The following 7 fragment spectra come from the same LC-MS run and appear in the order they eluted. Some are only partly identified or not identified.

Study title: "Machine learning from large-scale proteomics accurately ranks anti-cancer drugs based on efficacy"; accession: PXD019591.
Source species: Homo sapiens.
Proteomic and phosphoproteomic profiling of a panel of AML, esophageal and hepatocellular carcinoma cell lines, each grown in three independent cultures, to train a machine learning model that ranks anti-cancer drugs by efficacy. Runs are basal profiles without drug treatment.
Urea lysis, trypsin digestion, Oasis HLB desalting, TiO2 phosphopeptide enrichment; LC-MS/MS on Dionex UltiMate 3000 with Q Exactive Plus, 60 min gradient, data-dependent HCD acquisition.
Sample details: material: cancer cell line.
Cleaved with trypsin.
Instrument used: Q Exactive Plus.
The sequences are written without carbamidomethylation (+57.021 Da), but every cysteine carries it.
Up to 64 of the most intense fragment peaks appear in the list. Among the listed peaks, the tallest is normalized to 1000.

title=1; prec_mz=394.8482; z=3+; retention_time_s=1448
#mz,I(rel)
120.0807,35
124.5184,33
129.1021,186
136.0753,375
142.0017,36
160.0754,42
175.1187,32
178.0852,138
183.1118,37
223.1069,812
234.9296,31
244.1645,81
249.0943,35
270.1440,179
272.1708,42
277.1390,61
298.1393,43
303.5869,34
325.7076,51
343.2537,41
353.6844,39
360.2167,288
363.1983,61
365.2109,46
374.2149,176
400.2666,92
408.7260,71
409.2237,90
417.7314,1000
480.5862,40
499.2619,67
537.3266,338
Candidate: SYDS[+79.9663]LHRPK
Posterior probability: 0.95
Not ruled out: n/a
Modified residues: phosphorylation on S4 | Bond coverage: 4 of 8 | Order not shown by the fragments: S1-S4, P8-K9
Fragment ions: y1-H2O = 129.10 | immonium Y = 136.08 | a2 = 223.11 | y2 = 244.16 | y5++ = 325.71 | y6-H3PO4++ = 360.22 | y3 = 400.27 | y7-H3PO4++ = 417.73 | y8-H3PO4++ = 499.26 | y4 = 537.33

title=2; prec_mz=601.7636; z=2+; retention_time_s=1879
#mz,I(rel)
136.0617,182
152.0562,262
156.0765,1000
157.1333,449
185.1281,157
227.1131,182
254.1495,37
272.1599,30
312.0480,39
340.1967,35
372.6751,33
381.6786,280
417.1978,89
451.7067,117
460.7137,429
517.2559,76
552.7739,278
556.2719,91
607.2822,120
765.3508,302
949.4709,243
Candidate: ALSAS[+79.9663]HTDLAH
Posterior probability: 0.98
Not ruled out: n/a
Modified residues: phosphorylation on S5 | Bond coverage: 6 of 10 | Order not shown by the fragments: A1-L2, A4-H6, T7-D8
Fragment ions: y1 = 156.08 | a2 = 157.13 | b2 = 185.13 | y2 = 227.11 | b3-H2O = 254.15 | b3 = 272.16 | y3 = 340.20 | y7-H3PO4++ = 381.68 | y8-H3PO4++ = 417.20 | y9-H3PO4++ = 460.71 | y10-H3PO4++ = 517.26 | parent-H3PO4++ = 552.77 | y5 = 556.27 | b8-H3PO4 = 765.35 | b10-H3PO4 = 949.47

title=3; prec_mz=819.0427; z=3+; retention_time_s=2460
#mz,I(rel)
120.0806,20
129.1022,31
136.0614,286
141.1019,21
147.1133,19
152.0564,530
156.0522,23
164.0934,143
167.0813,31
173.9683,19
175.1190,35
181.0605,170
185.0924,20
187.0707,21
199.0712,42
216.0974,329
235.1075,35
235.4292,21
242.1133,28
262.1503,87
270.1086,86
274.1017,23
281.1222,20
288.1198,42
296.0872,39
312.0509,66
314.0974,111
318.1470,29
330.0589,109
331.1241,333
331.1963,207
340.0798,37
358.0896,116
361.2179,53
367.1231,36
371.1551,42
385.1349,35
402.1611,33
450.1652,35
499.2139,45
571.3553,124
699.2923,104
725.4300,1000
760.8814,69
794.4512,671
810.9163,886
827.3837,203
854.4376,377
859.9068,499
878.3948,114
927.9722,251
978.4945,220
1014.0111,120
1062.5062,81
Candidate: SQDATFSPGSEQAEKS[+79.9663]PGPIVSR
Posterior probability: 0.99
Not ruled out: n/a
Modified residues: phosphorylation on S16 | Bond coverage: 9 of 22 | Order not shown by the fragments: S1-Q2, T5-S7, P8-S16, P17-G18, P19-I20
Fragment ions: immonium F = 120.08 | int SP-H2O = 167.08 | y1 = 175.12 | int SP = 185.09 | int DA = 187.07 | b2-NH3 = 199.07 | b2 = 216.10 | int FS = 235.11 | int SPG = 242.11 | y2 = 262.15 | int DAT-H2O = 270.11 | int GSE = 274.10 | int DAT = 288.12 | b3-NH3 = 314.10 | b3 = 331.12 | y3 = 361.22 | int PGSE = 371.16 | b4-NH3 = 385.13 | b4 = 402.16 | int PGSEQ = 499.21 | y5 = 571.36 | y7 = 725.43 | y8-H3PO4 = 794.45 | y16-H3PO4++ = 810.92 | y17-H3PO4++ = 854.44 | y16++ = 859.91 | y18-H3PO4++ = 927.97 | y19-H3PO4++ = 978.49 | y20-H3PO4++ = 1014.01

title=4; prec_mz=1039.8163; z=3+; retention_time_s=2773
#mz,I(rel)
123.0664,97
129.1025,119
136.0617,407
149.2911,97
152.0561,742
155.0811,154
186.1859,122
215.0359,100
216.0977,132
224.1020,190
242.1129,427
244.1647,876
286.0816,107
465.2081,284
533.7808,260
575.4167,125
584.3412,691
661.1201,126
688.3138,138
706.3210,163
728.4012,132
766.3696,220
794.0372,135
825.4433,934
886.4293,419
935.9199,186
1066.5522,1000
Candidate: TNLTSQSSTTNLPGSPGSPGS[+79.9663]PGSPGSPGSVPK
Posterior probability: 0.25
Not ruled out: TNLTSQSSTTNLPGSPGS[+79.9663]PGSPGSPGSPGSVPK 0.20; TNLTSQSSTTNLPGS[+79.9663]PGSPGSPGSPGSPGSVPK 0.10
Fragment ions under the best match: y1-H2O = 129.10 | int PG = 155.08 | b2 = 216.10 | int PGS-H2O = 224.10 | int PGS = 242.11 | y2 = 244.16 | y12++ = 533.78 | y6 = 584.34 | y8 = 728.40 | y9 = 825.44 | y21-H3PO4++ = 886.43 | y12 = 1066.55

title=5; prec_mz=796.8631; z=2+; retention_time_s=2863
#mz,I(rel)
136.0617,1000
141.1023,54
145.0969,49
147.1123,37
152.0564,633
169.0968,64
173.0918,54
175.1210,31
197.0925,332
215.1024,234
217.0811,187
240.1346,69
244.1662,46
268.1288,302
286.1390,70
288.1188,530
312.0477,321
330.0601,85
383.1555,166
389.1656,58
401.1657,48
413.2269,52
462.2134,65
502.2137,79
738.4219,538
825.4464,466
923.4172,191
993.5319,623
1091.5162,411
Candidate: [+42.0106]-ATADTPAPASSGLS[+79.9663]PK
Posterior probability: 0.70
Not ruled out: [+42.0106]-ATADTPAPASS[+79.9663]GLSPK 0.10; [+42.0106]-ATADTPAPAS[+79.9663]SGLSPK 0.10
Fragment ions under the best match: int PA-CO = 141.10 | int TA-CO = 145.10 | y1 = 147.11 | int PA = 169.10 | int TA = 173.09 | b2-H2O = 197.09 | b2 = 215.10 | int DT = 217.08 | int APA = 240.13 | y2 = 244.17 | b3-H2O = 268.13 | b3 = 286.14 | int TAD = 288.12 | b4-H2O = 383.16 | int TADT = 389.17 | b4 = 401.17 | y9-H3PO4++ = 413.23 | y9++ = 462.21 | b5 = 502.21 | y9-H3PO4 = 825.45 | y9 = 923.42 | y11-H3PO4 = 993.53 | y11 = 1091.52

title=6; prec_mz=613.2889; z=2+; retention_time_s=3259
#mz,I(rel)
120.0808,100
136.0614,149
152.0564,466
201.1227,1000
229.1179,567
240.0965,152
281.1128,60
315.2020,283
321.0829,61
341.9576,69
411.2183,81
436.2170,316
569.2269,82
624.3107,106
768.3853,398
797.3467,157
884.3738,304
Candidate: DLISLDSS[+79.9663]PAK
Posterior probability: 0.75
Not ruled out: DLISLDS[+79.9663]SPAK 0.25
Fragment ions under the best match: a2 = 201.12 | b2 = 229.12 | y3 = 315.20 | b4-H2O = 411.22 | y5 = 569.23 | y7 = 797.35 | y8 = 884.37

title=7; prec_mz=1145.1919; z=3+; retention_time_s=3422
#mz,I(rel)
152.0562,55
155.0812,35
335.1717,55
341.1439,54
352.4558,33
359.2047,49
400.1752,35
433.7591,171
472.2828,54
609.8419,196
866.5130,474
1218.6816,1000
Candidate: TSSDSALHTSVM[+15.9949]NPS[+79.9663]PQDTYPGPTPPSILPSR
Posterior probability: 0.25
Not ruled out: TSS[+79.9663]DSALHTSVM[+15.9949]NPSPQDTYPGPTPPSILPSR 0.05; TSSDS[+79.9663]ALHTSVM[+15.9949]NPSPQDTYPGPTPPSILPSR 0.05; TSSDSALHTS[+79.9663]VM[+15.9949]NPSPQDTYPGPTPPSILPSR 0.05
Fragment ions under the best match: int PG = 155.08 | int PQD = 341.14 | y3 = 359.20 | b8++ = 400.18 | y8++ = 433.76 | y4 = 472.28 | y12++ = 609.84 | y8 = 866.51 | y12 = 1218.68